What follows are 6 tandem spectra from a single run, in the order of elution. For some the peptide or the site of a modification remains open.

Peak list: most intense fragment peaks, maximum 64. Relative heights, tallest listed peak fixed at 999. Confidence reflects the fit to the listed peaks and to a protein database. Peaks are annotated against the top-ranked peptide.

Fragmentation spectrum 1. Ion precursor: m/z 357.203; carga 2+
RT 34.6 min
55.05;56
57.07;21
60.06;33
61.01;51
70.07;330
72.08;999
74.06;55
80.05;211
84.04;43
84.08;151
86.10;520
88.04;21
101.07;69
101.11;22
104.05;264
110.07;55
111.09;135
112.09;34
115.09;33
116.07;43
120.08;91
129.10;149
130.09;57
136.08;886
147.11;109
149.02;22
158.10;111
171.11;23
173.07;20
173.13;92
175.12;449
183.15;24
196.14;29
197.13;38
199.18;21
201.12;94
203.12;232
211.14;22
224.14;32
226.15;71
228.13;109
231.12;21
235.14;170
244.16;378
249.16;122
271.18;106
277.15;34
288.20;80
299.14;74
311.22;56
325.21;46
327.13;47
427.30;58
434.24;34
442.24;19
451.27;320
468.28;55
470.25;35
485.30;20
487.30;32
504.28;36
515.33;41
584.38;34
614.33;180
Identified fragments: nothing assigned
Assignment: none found

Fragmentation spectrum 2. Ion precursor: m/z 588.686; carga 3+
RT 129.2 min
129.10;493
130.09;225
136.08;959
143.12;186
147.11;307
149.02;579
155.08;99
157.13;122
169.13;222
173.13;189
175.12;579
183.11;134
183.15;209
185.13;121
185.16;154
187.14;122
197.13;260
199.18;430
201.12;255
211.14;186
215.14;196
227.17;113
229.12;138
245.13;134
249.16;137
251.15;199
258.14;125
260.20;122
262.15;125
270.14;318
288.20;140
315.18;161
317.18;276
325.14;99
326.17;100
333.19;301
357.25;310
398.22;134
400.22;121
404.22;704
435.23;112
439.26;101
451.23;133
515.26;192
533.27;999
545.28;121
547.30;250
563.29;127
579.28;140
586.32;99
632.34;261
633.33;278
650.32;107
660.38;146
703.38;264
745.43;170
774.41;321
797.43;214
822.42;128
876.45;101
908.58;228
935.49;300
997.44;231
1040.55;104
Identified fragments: 129.10 = y1-H2O, 130.09 = y1-NH3, 147.11 = y1, 199.18 = a2, 227.17 = b2, 260.20 = y2, 357.25 = y3, 908.58 = y8
Assignment: IINSWNKPLEVLPLK 85%; or other 15%
Elemental formula: C84H138N20O21
Theoretical neutral mass: 1763.0345 Da

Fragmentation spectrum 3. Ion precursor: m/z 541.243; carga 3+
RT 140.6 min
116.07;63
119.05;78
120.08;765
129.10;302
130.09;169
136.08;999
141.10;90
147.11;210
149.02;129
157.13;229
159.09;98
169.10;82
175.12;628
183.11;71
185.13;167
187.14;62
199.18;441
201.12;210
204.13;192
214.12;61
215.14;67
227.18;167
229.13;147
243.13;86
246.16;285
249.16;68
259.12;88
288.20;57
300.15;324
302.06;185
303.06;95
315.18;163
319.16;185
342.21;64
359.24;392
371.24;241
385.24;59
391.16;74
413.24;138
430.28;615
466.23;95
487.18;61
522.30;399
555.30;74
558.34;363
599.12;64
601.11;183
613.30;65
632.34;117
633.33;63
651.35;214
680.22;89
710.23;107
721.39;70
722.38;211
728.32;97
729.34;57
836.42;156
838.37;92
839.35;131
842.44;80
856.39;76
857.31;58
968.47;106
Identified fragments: nothing assigned
Assignment: unidentified
Seems to contain ions of: LADLIEMNAEYIAR, charge 3, m/z 541.28; its peaks: 175.12 = y1, 185.13 = b2, 246.16 = y2, 300.15 = b3, 359.24 = y3, 413.24 = b4, 522.30 = y4, 651.35 = y5, 722.38 = y6, 836.42 = y7

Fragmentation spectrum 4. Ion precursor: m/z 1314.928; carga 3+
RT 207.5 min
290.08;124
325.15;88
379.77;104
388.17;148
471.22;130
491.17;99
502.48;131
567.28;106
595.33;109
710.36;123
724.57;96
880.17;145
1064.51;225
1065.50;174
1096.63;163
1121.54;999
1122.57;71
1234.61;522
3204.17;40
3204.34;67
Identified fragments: 290.08 = internal C[+57.0215]E, 325.15 = b3-NH3, 471.22 = b4, 567.28 = b5-NH3, 595.33 = y4, 710.36 = y5, 1064.51 = y8, 1121.54 = y9, 1234.61 = y10
Assignment: QNVELSAVDLLSC[+57.0215]C[+57.0215]ESC[+57.0215]GLGC[+57.0215]EGGILGPAWDYWVK 60%; or other 40%

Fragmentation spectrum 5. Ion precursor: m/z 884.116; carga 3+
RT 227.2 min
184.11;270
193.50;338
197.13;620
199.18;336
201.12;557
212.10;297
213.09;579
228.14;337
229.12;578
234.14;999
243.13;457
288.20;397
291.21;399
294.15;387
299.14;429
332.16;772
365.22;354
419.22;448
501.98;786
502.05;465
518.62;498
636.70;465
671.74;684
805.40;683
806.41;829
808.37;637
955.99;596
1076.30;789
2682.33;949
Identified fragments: nothing assigned
Assignment: no reliable match

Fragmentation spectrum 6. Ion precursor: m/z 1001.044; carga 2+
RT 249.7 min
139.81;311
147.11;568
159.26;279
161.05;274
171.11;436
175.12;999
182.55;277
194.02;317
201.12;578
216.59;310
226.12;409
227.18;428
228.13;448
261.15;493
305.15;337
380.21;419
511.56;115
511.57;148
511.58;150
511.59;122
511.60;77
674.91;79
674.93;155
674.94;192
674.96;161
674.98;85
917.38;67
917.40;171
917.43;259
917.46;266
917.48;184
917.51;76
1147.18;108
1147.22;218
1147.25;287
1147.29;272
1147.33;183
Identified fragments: nothing assigned
Assignment: unassigned

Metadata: The biological source of the sample is Schistosoma mansoni. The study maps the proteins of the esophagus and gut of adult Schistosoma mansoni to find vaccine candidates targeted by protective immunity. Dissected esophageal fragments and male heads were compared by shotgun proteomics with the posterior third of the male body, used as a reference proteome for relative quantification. Sample details: material: male posterior third (back end); time: adult, 45 days after mouse infection; sex: male. The sample was digested using trypsin.